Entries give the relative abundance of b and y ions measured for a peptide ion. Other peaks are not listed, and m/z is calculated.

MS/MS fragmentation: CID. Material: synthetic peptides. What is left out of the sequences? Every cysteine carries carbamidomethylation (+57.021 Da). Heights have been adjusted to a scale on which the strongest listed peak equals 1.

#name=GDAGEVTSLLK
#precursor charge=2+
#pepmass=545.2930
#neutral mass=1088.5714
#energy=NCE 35
173.056|0.02 (b2)
244.093|0.09 (b3)
260.197|0.07 (y2)
301.114|0.05 (b4)
373.281|0.05 (y3)
395.239|0.02 (y7(2+))
423.750|0.01 (y8(2+))
430.157|0.28 (b5)
459.269|0.38 (y9(2+))
460.313|0.31 (y4)
516.782|0.02 (y10(2+))
529.225|0.27 (b6)
561.361|0.69 (y5)
630.273|0.17 (b7)
660.429|1.00 (y6)
717.305|0.03 (b8)
789.472|0.23 (y7)
830.389|0.08 (b9)
846.493|0.40 (y8)
917.530|0.15 (y9)
943.473|0.23 (b10)
END

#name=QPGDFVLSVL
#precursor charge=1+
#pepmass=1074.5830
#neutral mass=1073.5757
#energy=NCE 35
318.202|0.01 (y3)
398.167|0.02 (b4)
431.286|0.01 (y4)
530.355|0.03 (y5)
545.235|0.03 (b5)
644.304|0.13 (b6)
677.423|0.03 (y6)
757.388|0.26 (b7)
792.450|0.01 (y7)
844.420|0.17 (b8)
849.472|0.02 (y8)
943.488|1.00 (b9)
946.524|0.06 (y9)
END

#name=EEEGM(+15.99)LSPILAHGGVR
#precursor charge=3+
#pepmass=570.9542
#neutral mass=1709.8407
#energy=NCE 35
166.108|0.01 (y3(2+))
175.119|0.01 (y1)
259.092|0.01 (b2)
263.148|0.01 (y5(2+))
298.667|0.01 (y6(2+))
331.209|0.01 (y3)
355.209|0.03 (y7(2+))
388.135|0.01 (b3)
388.230|0.01 (y4)
411.751|0.01 (y8(2+))
445.157|0.01 (b4)
460.277|0.66 (y9(2+))
503.793|1.00 (y10(2+))
525.289|0.04 (y5)
560.335|0.82 (y11(2+))
592.192|0.01 (b5)
596.326|0.01 (y6)
633.853|0.12 (y12(2+))
662.364|0.27 (y13(2+))
690.827|0.01 (b13(2+))
705.276|0.01 (b6)
709.410|0.01 (y7)
719.338|0.01 (b14(2+))
726.885|0.15 (y14(2+))
792.308|0.01 (b7)
889.361|0.01 (b8)
919.547|0.01 (y9)
1002.445|0.01 (b9)
1115.529|0.01 (b10)
END

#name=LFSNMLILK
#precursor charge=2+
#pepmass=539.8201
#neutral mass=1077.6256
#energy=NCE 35
260.197|0.07 (y2)
261.160|0.22 (b2)
348.192|0.03 (b3)
366.228|0.01 (y6(2+))
373.281|0.07 (y3)
409.744|0.01 (y7(2+))
462.235|0.01 (b4)
483.278|0.03 (y8(2+))
486.365|0.04 (y4)
593.275|0.02 (b5)
617.405|0.03 (y5)
706.359|0.04 (b6)
731.448|0.06 (y6)
818.480|1.00 (y7)
819.443|0.36 (b7)
932.527|0.03 (b8)
965.549|0.05 (y8)
END

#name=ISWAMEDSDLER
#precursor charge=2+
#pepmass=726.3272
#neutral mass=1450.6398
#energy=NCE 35
304.162|0.05 (y2)
387.203|0.04 (b3)
417.246|0.07 (y3)
432.191|0.01 (y7(2+))
458.240|0.16 (b4)
497.711|0.03 (y8(2+))
532.273|0.08 (y4)
533.229|0.02 (y9(2+))
589.280|0.10 (b5)
619.305|0.18 (y5)
626.269|1.00 (y10(2+))
669.785|0.10 (y11(2+))
718.323|0.15 (b6)
734.332|0.29 (y6)
833.350|0.09 (b7)
863.374|0.53 (y7)
920.382|0.03 (b8)
994.415|0.65 (y8)
1035.409|0.05 (b9)
1065.452|0.32 (y9)
1148.493|0.04 (b10)
1251.531|0.08 (y10)
1277.535|0.04 (b11)
1338.563|0.02 (y11)
END

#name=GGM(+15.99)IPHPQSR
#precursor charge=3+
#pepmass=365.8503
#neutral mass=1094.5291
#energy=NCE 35
115.050|0.05 (b2)
175.119|0.01 (y1)
244.135|0.23 (y4(2+))
262.086|0.32 (b3)
262.151|0.32 (y2)
305.144|0.04 (b6(2+))
312.664|0.33 (y5(2+))
361.191|0.02 (y6(2+))
375.170|0.06 (b4)
390.210|0.01 (y3)
417.700|1.00 (b8(2+))
417.733|1.00 (y7(2+))
461.216|0.01 (b9(2+))
472.222|0.01 (b5)
487.262|0.65 (y4)
491.250|0.76 (y8(2+))
519.761|0.03 (y9(2+))
609.281|0.04 (b6)
624.321|0.01 (y5)
721.374|0.03 (y6)
END

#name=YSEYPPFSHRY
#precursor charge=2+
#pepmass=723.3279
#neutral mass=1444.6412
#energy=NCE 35
251.103|0.03 (b2)
338.182|0.03 (y2)
355.174|0.01 (y5(2+))
380.145|0.13 (b3)
403.701|0.03 (y6(2+))
452.227|0.44 (y7(2+))
475.241|0.04 (y3)
533.759|0.11 (y8(2+))
543.209|0.09 (b4)
562.273|0.09 (y4)
598.280|0.05 (y9(2+))
632.791|0.09 (b10(2+))
640.261|0.02 (b5)
641.796|0.10 (y10(2+))
709.342|0.03 (y5)
737.314|0.01 (b6)
806.394|0.18 (y6)
884.383|0.03 (b7)
903.447|1.00 (y7)
971.415|0.02 (b8)
1066.510|0.07 (y8)
1108.473|0.02 (b9)
1195.553|0.02 (y9)
1264.575|0.01 (b10)
1282.585|0.01 (y10)
END

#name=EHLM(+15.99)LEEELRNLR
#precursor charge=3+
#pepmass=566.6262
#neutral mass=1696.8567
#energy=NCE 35
175.119|0.01 (y1)
201.627|0.01 (y3(2+))
264.118|0.01 (b4(2+))
267.109|0.05 (b2)
288.203|0.01 (y2)
320.660|0.01 (b5(2+))
336.219|0.24 (y5(2+))
380.193|0.03 (b3)
385.181|0.01 (b6(2+))
400.741|0.08 (y6(2+))
402.246|0.01 (y3)
465.262|0.13 (y7(2+))
514.224|0.01 (b8(2+))
527.228|0.02 (b4)
529.783|0.25 (y8(2+))
586.325|0.27 (y9(2+))
640.312|0.02 (b5)
648.816|0.01 (b10(2+))
659.843|0.55 (y10(2+))
671.431|0.01 (y5)
705.838|0.01 (b11(2+))
716.385|1.00 (y11(2+))
762.380|0.02 (b12(2+))
769.355|0.01 (b6)
784.914|0.01 (y12(2+))
800.474|0.01 (y6)
898.398|0.01 (b7)
929.516|0.01 (y7)
1027.440|0.01 (b8)
END

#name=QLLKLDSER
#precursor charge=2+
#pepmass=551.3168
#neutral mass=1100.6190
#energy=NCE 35
175.119|0.14 (y1)
242.150|0.25 (b2)
242.168|0.25 (b4(2+))
253.614|0.01 (y4(2+))
304.162|0.03 (y2)
310.156|0.02 (y5(2+))
355.234|0.30 (b3)
356.224|0.05 (b6(2+))
374.203|0.18 (y6(2+))
391.194|0.97 (y3)
399.740|0.01 (b7(2+))
430.745|0.11 (y7(2+))
464.261|0.03 (b8(2+))
483.329|0.08 (b4)
487.287|0.21 (y8(2+))
506.221|0.62 (y4)
596.413|0.08 (b5)
619.305|1.00 (y5)
711.440|0.37 (b6)
747.400|0.62 (y6)
798.472|0.02 (b7)
860.484|0.72 (y7)
927.515|0.10 (b8)
973.568|0.02 (y8)
END

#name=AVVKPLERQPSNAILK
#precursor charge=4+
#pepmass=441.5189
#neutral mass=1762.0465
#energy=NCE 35
147.113|0.02 (y1)
171.113|0.37 (b2)
187.144|0.01 (y3(2+))
199.642|0.01 (b4(2+))
222.663|0.01 (y4(2+))
248.168|0.01 (b5(2+))
260.197|0.06 (y2)
270.181|0.01 (b3)
279.684|0.02 (y5(2+))
298.524|0.01 (b8(3+))
304.710|0.01 (b6(2+))
323.200|0.01 (y6(2+))
341.210|0.01 (b9(3+))
369.231|0.02 (b7(2+))
371.727|0.03 (y7(2+))
373.281|0.12 (y3)
373.561|0.12 (b10(3+))
385.888|0.01 (y10(3+))
398.276|0.01 (b4)
402.572|0.35 (b11(3+))
423.582|0.07 (y11(3+))
435.756|0.03 (y8(2+))
447.282|0.01 (b8(2+))
455.933|0.04 (y12(3+))
464.265|0.14 (b13(3+))
495.329|0.05 (b5)
498.631|0.16 (y13(3+))
511.311|0.08 (b9(2+))
513.806|0.06 (y9(2+))
539.654|0.02 (b15(3+))
558.361|0.27 (y5)
564.677|0.46 (y15(3+))
578.328|0.09 (y10(2+))
603.354|0.10 (b11(2+))
608.413|0.01 (b6)
634.870|0.02 (y11(2+))
645.393|0.01 (y6)
660.375|0.18 (b12(2+))
683.396|1.00 (y12(2+))
695.894|0.13 (b13(2+))
737.456|0.01 (b7)
742.446|0.01 (y7)
747.444|0.01 (y13(2+))
752.436|0.03 (b14(2+))
796.978|0.01 (y14(2+))
808.978|0.01 (b15(2+))
END

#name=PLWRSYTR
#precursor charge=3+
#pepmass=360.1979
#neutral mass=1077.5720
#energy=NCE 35
138.587|0.01 (y2(2+))
175.119|0.01 (y1)
211.144|0.07 (b2)
220.119|0.01 (y3(2+))
263.635|0.01 (y4(2+))
276.167|0.02 (y2)
277.166|0.02 (b4(2+))
320.682|0.01 (b5(2+))
341.685|0.04 (y5(2+))
397.223|0.01 (b3)
402.214|0.01 (b6(2+))
434.725|1.00 (y6(2+))
439.230|0.01 (y3)
452.737|0.01 (b7(2+))
491.267|0.60 (y7(2+))
526.262|0.02 (y4)
553.325|0.01 (b4)
640.357|0.01 (b5)
803.420|0.01 (b6)
904.468|0.01 (b7)
END